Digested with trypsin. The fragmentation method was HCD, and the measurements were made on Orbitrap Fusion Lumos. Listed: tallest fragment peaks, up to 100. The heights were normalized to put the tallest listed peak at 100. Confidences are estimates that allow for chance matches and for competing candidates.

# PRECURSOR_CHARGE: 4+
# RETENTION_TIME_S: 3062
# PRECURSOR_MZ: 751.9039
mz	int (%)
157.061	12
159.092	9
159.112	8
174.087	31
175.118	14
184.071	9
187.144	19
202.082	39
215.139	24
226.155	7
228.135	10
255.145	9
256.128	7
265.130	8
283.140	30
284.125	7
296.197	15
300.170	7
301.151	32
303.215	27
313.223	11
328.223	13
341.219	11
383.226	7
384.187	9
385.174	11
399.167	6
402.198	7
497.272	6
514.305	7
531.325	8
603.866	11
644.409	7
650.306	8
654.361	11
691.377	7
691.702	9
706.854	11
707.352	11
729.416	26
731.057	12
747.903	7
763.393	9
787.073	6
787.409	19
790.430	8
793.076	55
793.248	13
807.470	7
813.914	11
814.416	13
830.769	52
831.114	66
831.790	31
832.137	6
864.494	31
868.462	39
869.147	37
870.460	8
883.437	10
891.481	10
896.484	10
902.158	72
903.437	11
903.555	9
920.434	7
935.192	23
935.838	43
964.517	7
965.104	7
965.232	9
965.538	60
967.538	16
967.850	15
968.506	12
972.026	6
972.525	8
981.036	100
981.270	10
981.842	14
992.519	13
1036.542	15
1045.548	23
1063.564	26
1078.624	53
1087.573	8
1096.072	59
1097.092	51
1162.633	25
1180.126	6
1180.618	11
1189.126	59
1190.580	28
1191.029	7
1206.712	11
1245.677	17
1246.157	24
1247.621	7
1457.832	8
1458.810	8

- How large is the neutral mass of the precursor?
  3003.586 Da, i.e. (m/z − 1.00728) × 4.

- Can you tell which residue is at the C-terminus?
  R, that is, arginine.

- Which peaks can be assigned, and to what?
  y1 +R (175.118), y2 +K (303.215), y4 +VE (531.325), y5 +I (644.409), y6 +Y (807.470), y7 +G (864.494), y8 +T (965.538), y9 +L (1078.624), y10 +K (1206.712), y10^2 (603.866), y13 +GGH (1457.832), y13^2 (729.416), y15^2 +YD (868.462), y17^2 +PK (981.036), y17^3 (654.361), y18^2 +E (1045.548), y19^2 +T (1096.072), y19^3 (731.057), y20^2 +W (1189.126), y20^3 (793.076), y21^2 +I (1245.677), y21^3 (830.769), y23^3 +TL (902.158), y24^3 +V (935.192), b2 +NS (202.082), b3 +V (301.151), b4 +T (402.198), y4-NH3 (514.305), y6-NH3 (790.430), y17-H2O^2 (972.026), y17-NH3^2 (972.525), y18-H2O^2 (1036.542), y19-NH3^2 (1087.573), y20-H2O^2 (1180.126), y20-NH3^2 (1180.618), b2-H2O (184.071), b3-H2O (283.140), b3-NH3 (284.125), b4-H2O (384.187), b4-NH3 (385.174), b5-H2O (497.272), a2 (174.087), TL-CO internal (187.144), TL internal (215.139), PK internal (226.155), IW internal (300.170), TLI internal (328.223), immonium W (159.092)

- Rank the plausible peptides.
  NSVTLIWTEPKYDGGHKLTGYIVEKR
Match confidence: 0.99
Probably co-isolated: AVGIVATTGVSTEIGK (2+, m/z 751.93): b3 (228.135), b4 (341.219), y9 (891.481), y11 (1063.564), y12 (1162.633)